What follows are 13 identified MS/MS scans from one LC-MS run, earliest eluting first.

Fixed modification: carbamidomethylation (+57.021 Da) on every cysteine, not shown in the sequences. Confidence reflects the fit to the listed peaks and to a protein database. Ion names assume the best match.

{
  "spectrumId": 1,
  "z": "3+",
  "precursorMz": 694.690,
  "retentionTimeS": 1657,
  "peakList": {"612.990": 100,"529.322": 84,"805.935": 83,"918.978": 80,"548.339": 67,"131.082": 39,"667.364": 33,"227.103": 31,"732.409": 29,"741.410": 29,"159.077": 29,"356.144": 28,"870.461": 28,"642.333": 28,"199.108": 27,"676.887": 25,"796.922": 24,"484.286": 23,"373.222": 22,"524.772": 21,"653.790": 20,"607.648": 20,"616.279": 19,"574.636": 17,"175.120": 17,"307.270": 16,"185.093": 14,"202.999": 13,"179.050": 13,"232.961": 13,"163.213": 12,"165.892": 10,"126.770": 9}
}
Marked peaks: 175.12 y1 +R, 373.22 y3 +PT, 529.32 y4 +R, 484.29 y8^2, 548.34 y9^2 +K, 676.89 y11^2 +QE, 741.41 y12^2 +E, 805.94 y13^2 +E, 870.46 y14^2 +E, 918.98 y15^2 +P, 612.99 y15^3, 159.08 b2 +SA, 732.41 y12-18^2, 796.92 y13-18^2, 131.08 a2, 185.09 internal SP, 199.11 internal PT, 227.10 internal PE, 356.14 internal PEE
Candidates: {"SASPEEEQEKPILDRPTR": "99%"}
Modified residues: none
Theoretical neutral mass: 2081.0389 Da
Matched intensity: 76%

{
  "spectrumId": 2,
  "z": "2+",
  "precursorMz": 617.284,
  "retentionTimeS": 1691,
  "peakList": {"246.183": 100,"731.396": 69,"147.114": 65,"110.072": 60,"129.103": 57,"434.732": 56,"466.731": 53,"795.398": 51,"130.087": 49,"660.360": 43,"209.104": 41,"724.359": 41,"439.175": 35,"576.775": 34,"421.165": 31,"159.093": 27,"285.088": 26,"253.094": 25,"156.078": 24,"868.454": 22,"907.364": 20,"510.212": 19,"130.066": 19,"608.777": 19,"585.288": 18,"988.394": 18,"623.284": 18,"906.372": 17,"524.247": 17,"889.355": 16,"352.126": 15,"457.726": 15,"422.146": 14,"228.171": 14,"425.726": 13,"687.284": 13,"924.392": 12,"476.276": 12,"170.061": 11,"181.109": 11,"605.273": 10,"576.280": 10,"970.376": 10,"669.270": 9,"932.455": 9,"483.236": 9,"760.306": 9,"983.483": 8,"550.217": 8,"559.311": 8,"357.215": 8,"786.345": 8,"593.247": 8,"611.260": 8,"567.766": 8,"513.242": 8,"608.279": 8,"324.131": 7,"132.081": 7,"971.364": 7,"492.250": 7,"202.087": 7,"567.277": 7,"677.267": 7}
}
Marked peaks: 147.11 y1 +K, 246.18 y2 +V, 476.28 y4 +TE, 724.36 y6 +TM(ox), 795.40 y7 +A, 932.46 y8 +H, 466.73 y8^2, 524.25 y9^2 +D, 439.18 b3 +WDH, 510.21 b4 +A, 611.26 b5 +T, 988.39 b8 +M(ox)TE, 129.10 y1-18, 130.09 y1-17, 228.17 y2-18, 357.22 y3-18, 559.31 y5-64, 660.36 y6-64, 731.40 y7-64, 868.45 y8-64, 434.73 y8-64^2, 457.73 y8-18^2, 983.48 y9-64, 492.25 y9-64^2, 421.17 b3-18, 593.25 b5-18, 924.39 b8-64, 970.38 b8-18, 585.29 prec-64^2, 608.28 prec-18^2, 608.78 prec-17^2, 181.11 internal HA-28, 209.10 internal HA, 253.09 internal DH, 324.13 internal DHA, 110.07 H immonium, 159.09 W immonium
Candidates: {"WDHATM(ox)TEVK": "99%"}
Modified residues: oxidation on M6
Theoretical neutral mass: 1232.5496 Da
Matched intensity: 75%

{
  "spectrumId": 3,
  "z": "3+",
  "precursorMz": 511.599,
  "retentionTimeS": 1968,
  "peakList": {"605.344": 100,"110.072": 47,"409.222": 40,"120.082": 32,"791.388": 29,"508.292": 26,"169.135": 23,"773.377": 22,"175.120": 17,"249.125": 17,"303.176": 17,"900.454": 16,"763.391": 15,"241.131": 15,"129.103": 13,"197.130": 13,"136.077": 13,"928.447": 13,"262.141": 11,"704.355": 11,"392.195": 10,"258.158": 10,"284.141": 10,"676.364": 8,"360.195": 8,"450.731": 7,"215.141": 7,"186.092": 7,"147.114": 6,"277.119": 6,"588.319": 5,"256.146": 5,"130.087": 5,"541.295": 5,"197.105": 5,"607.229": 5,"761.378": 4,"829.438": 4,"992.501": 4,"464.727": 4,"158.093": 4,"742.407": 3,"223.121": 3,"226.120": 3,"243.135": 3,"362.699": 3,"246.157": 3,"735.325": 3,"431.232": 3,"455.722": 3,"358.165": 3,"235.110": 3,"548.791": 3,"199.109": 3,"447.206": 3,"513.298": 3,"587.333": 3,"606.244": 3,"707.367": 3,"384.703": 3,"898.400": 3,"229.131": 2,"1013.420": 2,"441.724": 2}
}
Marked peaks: 175.12 y1 +R, 246.16 y2 +A, 409.22 y3 +Y, 508.29 y4 +V, 605.34 y5 +P, 303.18 y5^2, 742.41 y6 +H, 829.44 y7 +S, 992.50 y8 +Y, 258.16 b2 +TR, 541.30 b4 +PW, 704.36 b5 +Y, 791.39 b6 +S, 928.45 b7 +H, 464.73 b7^2, 158.09 y1-17, 229.13 y2-17, 392.20 y3-17, 588.32 y5-17, 707.37 y11-18^2, 241.13 b2-17, 262.14 b4-18^2, 773.38 b6-18, 455.72 b7-18^2, 513.30 a4, 676.36 a5, 763.39 a6, 900.45 a7, 169.14 internal PV-28, 197.13 internal PV, 235.11 internal YA, 256.15 internal PW-28, 284.14 internal PW, 360.20 internal PVY, 431.23 internal PVYA, 447.21 internal PWY, 110.07 H immonium, 136.08 Y immonium
Candidates: {"TRPWYSHPVYAR": "99%"}
Modified residues: none
Theoretical neutral mass: 1531.7684 Da
Matched intensity: 77%

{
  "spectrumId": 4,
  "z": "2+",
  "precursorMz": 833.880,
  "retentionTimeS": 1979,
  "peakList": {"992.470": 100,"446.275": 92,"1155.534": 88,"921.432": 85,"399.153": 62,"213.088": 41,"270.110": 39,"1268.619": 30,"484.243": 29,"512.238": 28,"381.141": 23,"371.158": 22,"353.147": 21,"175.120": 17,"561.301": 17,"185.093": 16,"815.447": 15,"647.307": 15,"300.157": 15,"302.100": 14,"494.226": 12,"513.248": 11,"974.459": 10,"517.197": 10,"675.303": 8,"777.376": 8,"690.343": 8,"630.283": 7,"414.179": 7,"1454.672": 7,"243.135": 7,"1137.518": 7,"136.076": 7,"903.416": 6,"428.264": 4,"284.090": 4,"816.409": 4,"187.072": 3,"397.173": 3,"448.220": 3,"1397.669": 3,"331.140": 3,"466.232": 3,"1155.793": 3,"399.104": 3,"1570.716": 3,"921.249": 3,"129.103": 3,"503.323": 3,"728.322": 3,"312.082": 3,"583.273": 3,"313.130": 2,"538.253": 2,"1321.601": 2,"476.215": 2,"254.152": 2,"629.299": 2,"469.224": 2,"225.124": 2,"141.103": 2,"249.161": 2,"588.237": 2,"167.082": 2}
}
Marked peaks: 175.12 y1 +R, 446.28 y4 +GTL, 561.30 y5 +D, 690.34 y6 +E, 777.38 y7 +S, 921.43 y9 +SG, 992.47 y10 +A, 1155.53 y11 +Y, 1268.62 y12 +L, 1397.67 y13 +E, 1454.67 y14 +G, 213.09 b2 +PD, 270.11 b3 +G, 399.15 b4 +E, 512.24 b5 +L, 675.30 b6 +Y, 428.26 y4-18, 903.42 y9-18, 974.46 y10-18, 1137.52 y11-18, 381.14 b4-18, 494.23 b5-18, 728.32 b7-18, 185.09 a2, 371.16 a4, 484.24 a5, 647.31 a6, 187.07 internal GE, 225.12 internal EL-18, 243.14 internal EL, 284.09 internal DGE-18, 300.16 internal GEL, 302.10 internal DGE, 136.08 Y immonium
Candidates: {"PDGELYASGSEDGTLR": "90%"}
Modified residues: none
Theoretical neutral mass: 1665.7482 Da
Matched intensity: 86%

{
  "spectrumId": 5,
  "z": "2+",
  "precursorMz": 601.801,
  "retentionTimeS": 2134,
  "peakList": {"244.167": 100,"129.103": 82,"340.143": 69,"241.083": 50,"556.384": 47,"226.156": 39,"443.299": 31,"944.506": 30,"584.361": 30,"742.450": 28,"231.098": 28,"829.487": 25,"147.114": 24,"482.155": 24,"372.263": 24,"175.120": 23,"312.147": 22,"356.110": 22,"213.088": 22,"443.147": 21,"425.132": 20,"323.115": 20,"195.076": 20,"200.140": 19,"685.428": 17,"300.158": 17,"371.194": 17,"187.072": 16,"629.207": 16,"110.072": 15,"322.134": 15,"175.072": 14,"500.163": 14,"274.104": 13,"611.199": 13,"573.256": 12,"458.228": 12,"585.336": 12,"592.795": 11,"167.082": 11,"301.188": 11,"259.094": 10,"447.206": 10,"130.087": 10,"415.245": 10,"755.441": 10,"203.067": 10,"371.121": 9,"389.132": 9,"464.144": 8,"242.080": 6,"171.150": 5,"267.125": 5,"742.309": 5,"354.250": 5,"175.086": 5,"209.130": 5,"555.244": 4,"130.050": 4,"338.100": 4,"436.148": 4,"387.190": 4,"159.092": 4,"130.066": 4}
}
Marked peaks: 147.11 y1 +K, 244.17 y2 +P, 372.26 y3 +K, 443.30 y4 +A, 556.38 y5 +L, 685.43 y6 +E, 742.45 y7 +G, 829.49 y8 +S, 415.25 y8^2, 944.51 y9 +D, 259.09 b2 +EE, 129.10 y1-18, 130.09 y1-17, 226.16 y2-18, 354.25 y3-18, 241.08 b2-18, 356.11 b3-18, 443.15 b4-18, 500.16 b5-18, 629.21 b6-18, 231.10 a2, 592.80 prec-18^2, 175.07 internal DS-28, 187.07 internal GE, 200.14 internal AK, 203.07 internal DS, 274.10 internal SGE, 300.16 internal GEL, 371.19 internal GELA, 387.19 internal SGEL, 389.13 internal EDSG
Candidates: {"EEDSGELAKPK": "99%"}
Modified residues: none
Theoretical neutral mass: 1201.5826 Da
Matched intensity: 63%

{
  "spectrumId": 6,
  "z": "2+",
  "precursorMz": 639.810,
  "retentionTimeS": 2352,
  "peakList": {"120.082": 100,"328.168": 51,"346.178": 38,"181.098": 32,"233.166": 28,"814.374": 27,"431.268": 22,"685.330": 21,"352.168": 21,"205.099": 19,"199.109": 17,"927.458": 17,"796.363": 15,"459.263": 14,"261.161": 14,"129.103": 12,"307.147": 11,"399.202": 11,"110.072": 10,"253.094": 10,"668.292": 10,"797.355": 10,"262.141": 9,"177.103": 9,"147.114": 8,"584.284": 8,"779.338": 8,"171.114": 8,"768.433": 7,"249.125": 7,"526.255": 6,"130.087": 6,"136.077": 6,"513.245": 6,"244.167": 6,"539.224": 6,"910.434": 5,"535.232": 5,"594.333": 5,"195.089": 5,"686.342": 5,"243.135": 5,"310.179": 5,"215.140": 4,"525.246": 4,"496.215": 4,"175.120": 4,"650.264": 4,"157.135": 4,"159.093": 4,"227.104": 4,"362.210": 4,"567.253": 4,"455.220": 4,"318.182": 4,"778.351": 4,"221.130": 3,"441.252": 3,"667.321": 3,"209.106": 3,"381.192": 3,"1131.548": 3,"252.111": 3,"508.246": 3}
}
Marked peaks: 147.11 y1 +K, 262.14 y2 +D, 399.20 y3 +H, 513.25 y4 +N, 584.28 y5 +A, 685.33 y6 +T, 814.37 y7 +E, 927.46 y8 +I, 1131.55 y10 +GF, 205.10 b2 +FG, 352.17 b3 +F, 129.10 y1-18, 130.09 y1-17, 381.19 y3-18, 496.22 y4-17, 567.25 y5-17, 667.32 y6-18, 796.36 y7-18, 797.36 y7-17, 910.43 y8-17, 177.10 a2, 215.14 internal IE-28, 233.17 internal FI-28, 243.14 internal IE, 252.11 internal NH, 253.09 internal HD, 261.16 internal FI, 318.18 internal GFI, 110.07 H immonium, 120.08 F immonium
Candidates: {"FGFIETANHDK": "99%"}
Modified residues: none
Theoretical neutral mass: 1277.6041 Da
Matched intensity: 55%

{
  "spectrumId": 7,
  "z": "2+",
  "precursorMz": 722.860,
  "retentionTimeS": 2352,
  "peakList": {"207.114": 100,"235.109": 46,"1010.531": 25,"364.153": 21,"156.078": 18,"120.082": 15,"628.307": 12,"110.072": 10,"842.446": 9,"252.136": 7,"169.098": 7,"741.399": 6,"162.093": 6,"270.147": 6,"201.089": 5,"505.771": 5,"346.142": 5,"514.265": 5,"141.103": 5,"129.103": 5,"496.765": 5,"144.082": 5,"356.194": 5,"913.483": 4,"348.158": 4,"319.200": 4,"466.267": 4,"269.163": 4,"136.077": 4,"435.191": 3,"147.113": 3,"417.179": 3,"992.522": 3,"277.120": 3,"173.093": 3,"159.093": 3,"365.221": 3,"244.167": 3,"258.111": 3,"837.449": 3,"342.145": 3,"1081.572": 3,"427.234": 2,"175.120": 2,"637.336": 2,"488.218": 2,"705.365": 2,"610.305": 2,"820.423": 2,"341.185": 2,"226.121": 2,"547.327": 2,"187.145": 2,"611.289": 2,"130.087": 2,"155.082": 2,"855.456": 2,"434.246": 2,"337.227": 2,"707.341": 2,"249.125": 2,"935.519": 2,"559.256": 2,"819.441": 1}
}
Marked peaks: 156.08 y1 +H, 269.16 y2 +L, 356.19 y3 +S, 427.23 y4 +A, 514.27 y5 +S, 628.31 y6 +N, 741.40 y7 +I, 842.45 y8 +T, 913.48 y9 +A, 1010.53 y10 +P, 505.77 y10^2, 1081.57 y11 +A, 235.11 b2 +SF, 364.15 b3 +E, 435.19 b4 +A, 610.31 y6-18, 611.29 y6-17, 992.52 y10-18, 496.77 y10-18^2, 346.14 b3-18, 417.18 b4-18, 207.11 a2, 141.10 internal AP-28, 155.08 internal AT-18, 169.10 internal AP, 173.09 internal AT, 201.09 internal EA, 249.13 internal FE-28, 252.14 internal PAT-18, 270.15 internal PAT, 277.12 internal FE, 341.19 internal APAT, 348.16 internal FEA, 110.07 H immonium, 120.08 F immonium
Candidates: {"SFEAPATINSASLH": "99%"}
Modified residues: none
Theoretical neutral mass: 1443.6994 Da
Matched intensity: 82%

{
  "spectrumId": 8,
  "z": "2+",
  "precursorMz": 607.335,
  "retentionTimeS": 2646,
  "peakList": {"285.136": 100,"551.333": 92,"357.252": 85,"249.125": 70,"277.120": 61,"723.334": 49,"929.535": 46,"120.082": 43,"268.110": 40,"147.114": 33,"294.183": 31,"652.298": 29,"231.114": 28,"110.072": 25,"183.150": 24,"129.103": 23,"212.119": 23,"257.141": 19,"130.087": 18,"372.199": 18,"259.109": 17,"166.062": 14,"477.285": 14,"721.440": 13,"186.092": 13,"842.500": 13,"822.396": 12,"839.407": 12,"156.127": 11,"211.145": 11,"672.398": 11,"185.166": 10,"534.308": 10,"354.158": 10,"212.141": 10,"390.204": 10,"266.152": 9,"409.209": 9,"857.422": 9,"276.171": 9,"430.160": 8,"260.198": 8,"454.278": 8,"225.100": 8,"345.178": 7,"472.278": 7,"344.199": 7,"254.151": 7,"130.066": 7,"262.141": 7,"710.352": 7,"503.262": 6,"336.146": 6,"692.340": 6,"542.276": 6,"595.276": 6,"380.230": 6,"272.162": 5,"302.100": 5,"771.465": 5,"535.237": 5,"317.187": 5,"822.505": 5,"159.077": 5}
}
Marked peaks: 147.11 y1 +K, 260.20 y2 +I, 357.25 y3 +P, 472.28 y4 +D, 672.40 y6 +SL, 771.47 y7 +V, 842.50 y8 +A, 929.54 y9 +S, 285.14 b2 +FH, 542.28 b5 +SAV, 857.42 b8 +SLD, 129.10 y1-18, 130.09 y1-17, 354.16 b3-18, 839.41 b8-18, 257.14 a2, 345.18 internal SAVS, 110.07 H immonium, 120.08 F immonium
Candidates: {"FHSAVSLDPIK": "99%"}
Modified residues: none
Theoretical neutral mass: 1212.6503 Da
Matched intensity: 39%

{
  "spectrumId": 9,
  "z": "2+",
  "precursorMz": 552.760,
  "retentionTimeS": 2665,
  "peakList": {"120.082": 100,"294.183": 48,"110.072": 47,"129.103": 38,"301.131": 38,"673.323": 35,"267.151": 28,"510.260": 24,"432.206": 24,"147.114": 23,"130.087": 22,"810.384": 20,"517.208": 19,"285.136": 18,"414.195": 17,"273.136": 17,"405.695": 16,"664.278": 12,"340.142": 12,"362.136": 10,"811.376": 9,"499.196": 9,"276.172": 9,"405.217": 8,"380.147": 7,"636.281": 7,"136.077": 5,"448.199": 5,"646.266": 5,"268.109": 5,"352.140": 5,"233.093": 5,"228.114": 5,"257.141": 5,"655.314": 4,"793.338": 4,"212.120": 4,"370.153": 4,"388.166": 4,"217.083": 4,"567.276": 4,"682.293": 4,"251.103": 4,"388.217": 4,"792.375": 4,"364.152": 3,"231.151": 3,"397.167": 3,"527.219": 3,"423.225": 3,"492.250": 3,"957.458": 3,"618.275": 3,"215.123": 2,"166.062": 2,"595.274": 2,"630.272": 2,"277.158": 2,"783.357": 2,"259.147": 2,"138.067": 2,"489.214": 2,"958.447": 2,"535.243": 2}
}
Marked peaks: 147.11 y1 +K, 294.18 y2 +F, 423.23 y3 +E, 510.26 y4 +S, 673.32 y5 +Y, 810.38 y6 +H, 405.70 y6^2, 957.46 y7 +F, 432.21 b3 +FFH, 595.27 b4 +Y, 129.10 y1-18, 130.09 y1-17, 276.17 y2-18, 277.16 y2-17, 405.22 y3-18, 492.25 y4-18, 655.31 y5-18, 792.38 y6-18, 414.20 b3-18, 793.34 b6-18, 267.15 a2, 567.28 a4, 217.08 internal SE, 233.09 internal YS-18, 251.10 internal YS, 257.14 internal FH-28, 273.14 internal HY-28, 285.14 internal FH, 301.13 internal HY, 362.14 internal YSE-18, 364.15 internal SEF, 370.15 internal HYS-18, 380.15 internal YSE, 388.17 internal HYS, 448.20 internal FHY, 517.21 internal HYSE, 527.22 internal YSEF, 110.07 H immonium, 120.08 F immonium, 136.08 Y immonium
Candidates: {"FFHYSEFK": "90%"}
Modified residues: none
Theoretical neutral mass: 1103.5076 Da
Matched intensity: 86%

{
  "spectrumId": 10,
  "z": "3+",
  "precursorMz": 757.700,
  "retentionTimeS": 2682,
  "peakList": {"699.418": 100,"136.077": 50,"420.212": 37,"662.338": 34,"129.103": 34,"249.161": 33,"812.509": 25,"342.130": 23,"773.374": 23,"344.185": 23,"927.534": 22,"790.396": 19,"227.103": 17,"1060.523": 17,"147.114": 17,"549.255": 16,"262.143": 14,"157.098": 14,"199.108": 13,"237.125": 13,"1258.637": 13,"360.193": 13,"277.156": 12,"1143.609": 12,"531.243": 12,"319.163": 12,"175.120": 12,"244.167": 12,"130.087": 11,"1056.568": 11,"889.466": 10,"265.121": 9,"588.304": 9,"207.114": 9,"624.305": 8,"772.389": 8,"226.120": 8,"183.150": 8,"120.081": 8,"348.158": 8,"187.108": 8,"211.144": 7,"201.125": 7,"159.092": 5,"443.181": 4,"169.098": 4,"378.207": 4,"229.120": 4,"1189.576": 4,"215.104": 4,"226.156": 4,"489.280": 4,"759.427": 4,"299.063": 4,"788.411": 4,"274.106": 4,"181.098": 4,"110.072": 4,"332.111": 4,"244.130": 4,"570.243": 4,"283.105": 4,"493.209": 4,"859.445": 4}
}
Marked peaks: 147.11 y1 +K, 262.14 y2 +D, 319.16 y3 +G, 420.21 y4 +T, 549.26 y5 +E, 662.34 y6 +L, 790.40 y7 +Q, 889.47 y8 +V, 1060.52 y10 +GN, 1189.58 y11 +E, 277.16 b2 +YL, 378.21 b3 +T, 129.10 y1-18, 130.09 y1-17, 244.13 y2-18, 531.24 y5-18, 772.39 y7-18, 773.37 y7-17, 360.19 b3-18, 624.31 b5-18, 249.16 a2, 181.10 internal TP-18, 187.11 internal DV-28, 199.11 internal TP, 201.13 internal VE-28, 215.10 internal DV, 227.10 internal PE, 229.12 internal VE, 237.13 internal TY-28, 265.12 internal TY, 274.11 internal TGD, 342.13 internal PED, 344.19 internal LET, 443.18 internal TPED, 570.24 internal PEDVE, 136.08 Y immonium
Candidates: {"YLTYTPEDVEGNVQLETGDK": "99%"}
Modified residues: none
Theoretical neutral mass: 2270.0590 Da
Matched intensity: 62%

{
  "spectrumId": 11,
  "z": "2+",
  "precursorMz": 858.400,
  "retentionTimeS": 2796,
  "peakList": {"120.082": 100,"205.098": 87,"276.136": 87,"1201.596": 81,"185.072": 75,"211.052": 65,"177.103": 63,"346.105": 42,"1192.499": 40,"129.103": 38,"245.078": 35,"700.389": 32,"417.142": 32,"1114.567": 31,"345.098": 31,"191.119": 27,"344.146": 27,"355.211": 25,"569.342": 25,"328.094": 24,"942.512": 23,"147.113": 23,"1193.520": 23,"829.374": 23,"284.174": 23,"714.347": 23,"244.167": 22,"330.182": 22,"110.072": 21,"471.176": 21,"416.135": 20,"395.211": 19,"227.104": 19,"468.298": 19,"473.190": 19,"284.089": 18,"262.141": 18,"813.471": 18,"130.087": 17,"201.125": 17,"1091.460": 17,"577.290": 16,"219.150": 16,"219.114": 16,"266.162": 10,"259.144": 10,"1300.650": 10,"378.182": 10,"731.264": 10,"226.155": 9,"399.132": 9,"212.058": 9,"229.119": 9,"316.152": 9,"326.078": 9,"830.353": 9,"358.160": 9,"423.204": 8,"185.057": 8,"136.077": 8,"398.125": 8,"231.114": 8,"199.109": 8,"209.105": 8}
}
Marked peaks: 147.11 y1 +K, 284.17 y2 +H, 355.21 y3 +A, 468.30 y4 +L, 569.34 y5 +T, 700.39 y6 +M, 813.47 y7 +L, 942.51 y8 +E, 1114.57 y10 +GD, 1201.60 y11 +S, 1300.65 y12 +V, 129.10 y1-18, 130.09 y1-17, 266.16 y2-18, 110.07 H immonium
Candidates: {"(carb)-WDAVSGDELMTLAHK": "90%"}
Modified residues: carbamylation on the N-terminus
Theoretical neutral mass: 1714.7985 Da
Matched intensity: 25%

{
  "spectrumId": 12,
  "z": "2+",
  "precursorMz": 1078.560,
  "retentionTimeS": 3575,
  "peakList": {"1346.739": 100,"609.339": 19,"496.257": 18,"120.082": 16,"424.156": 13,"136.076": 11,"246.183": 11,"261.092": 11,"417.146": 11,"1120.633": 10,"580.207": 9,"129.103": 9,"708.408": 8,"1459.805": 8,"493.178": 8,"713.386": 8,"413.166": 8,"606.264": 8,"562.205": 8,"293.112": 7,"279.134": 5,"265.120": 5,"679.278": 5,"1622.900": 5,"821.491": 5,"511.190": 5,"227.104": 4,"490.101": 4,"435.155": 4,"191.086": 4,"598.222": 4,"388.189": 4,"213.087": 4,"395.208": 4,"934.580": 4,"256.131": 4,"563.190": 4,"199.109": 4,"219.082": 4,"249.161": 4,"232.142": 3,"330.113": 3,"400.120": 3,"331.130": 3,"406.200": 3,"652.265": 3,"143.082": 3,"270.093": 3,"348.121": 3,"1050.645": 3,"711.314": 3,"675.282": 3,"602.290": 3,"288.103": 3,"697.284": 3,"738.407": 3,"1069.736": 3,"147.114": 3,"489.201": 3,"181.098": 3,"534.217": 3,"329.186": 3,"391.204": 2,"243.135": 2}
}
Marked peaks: 232.14 y2 +GR, 395.21 y3 +Y, 496.26 y4 +T, 609.34 y5 +I, 708.41 y6 +V, 821.49 y7 +L, 934.58 y8 +I, 1120.63 y10 +GE, 1346.74 y12 +PE, 1459.81 y13 +I, 1622.90 y14 +Y, 534.22 b5, 697.28 b6 +Y, 256.13 b3-18, 679.28 b6-18, 191.09 internal SM-28, 199.11 internal PE-28, 219.08 internal SM, 227.10 internal PE, 243.14 internal EI, 261.09 internal ME, 265.12 internal TY, 330.11 internal SME-18, 348.12 internal SME, 388.19 internal EYI-18, 406.20 internal EYI, 413.17 internal PEGE, 424.16 internal MEY, 435.16 internal SSME, 511.19 internal SMEY, 136.08 Y immonium
Candidates: {"VSSMEYIPEGEILVITYGR": "99%"}
Modified residues: none
Theoretical neutral mass: 2155.0871 Da
Matched intensity: 63%

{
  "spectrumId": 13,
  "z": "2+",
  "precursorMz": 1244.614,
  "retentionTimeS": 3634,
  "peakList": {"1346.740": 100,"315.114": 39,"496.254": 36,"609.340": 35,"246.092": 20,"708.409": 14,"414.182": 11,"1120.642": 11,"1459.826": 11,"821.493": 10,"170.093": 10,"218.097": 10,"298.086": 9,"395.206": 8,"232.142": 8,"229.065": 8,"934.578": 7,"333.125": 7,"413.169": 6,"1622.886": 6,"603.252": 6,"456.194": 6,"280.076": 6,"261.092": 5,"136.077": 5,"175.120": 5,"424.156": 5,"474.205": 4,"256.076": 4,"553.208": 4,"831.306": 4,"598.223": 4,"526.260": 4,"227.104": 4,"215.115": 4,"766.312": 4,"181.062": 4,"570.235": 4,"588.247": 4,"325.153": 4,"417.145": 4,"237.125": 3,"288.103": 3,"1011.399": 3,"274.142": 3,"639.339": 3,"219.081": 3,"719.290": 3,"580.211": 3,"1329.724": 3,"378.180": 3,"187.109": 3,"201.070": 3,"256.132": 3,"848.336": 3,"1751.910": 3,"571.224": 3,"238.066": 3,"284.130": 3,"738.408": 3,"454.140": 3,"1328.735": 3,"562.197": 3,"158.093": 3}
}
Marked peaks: 175.12 y1 +R, 232.14 y2 +G, 395.21 y3 +Y, 496.25 y4 +T, 609.34 y5 +I, 708.41 y6 +V, 821.49 y7 +L, 934.58 y8 +I, 1120.64 y10 +GE, 1346.74 y12 +PE, 1459.83 y13 +I, 1622.89 y14 +Y, 246.09 b2 +NM, 333.13 b3 +S, 158.09 y1-17, 215.12 y2-17, 378.18 y3-17, 1328.74 y12-18, 1329.72 y12-17, 229.07 b2-17, 315.11 b3-18, 414.18 b4-18, 588.25 b6-18, 719.29 b7-18, 848.34 b8-18, 1011.40 b9-18, 218.10 a2, 187.11 internal SV, 201.07 internal MS-18, 219.08 internal MS, 227.10 internal PE, 256.13 internal SVS-18, 261.09 internal ME, 274.14 internal SVS, 413.17 internal PEGE, 424.16 internal MEY, 639.34 internal PEGEIL, 136.08 Y immonium
Candidates: {"NMSVSSMEYIPEGEILVITYGR": "99%"}
Modified residues: none
Theoretical neutral mass: 2487.2025 Da
Matched intensity: 80%

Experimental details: Sample species: Homo sapiens. Precursors were fragmented using HCD.